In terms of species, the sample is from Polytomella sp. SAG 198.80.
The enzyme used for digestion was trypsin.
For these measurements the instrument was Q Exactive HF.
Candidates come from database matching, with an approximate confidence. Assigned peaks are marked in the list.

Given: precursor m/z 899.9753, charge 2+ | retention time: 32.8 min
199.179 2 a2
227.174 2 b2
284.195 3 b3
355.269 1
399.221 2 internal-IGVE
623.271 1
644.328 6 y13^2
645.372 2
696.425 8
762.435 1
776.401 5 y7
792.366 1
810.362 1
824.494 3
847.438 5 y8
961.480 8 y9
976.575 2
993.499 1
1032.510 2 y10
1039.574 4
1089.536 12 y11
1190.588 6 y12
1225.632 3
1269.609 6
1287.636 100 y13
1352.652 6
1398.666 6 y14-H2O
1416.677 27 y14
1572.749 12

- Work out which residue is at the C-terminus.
  Arginine, written R.

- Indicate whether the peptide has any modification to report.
  No, none.

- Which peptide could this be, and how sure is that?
  IIGVEPTGANAMAQSLAR (firm, 99%)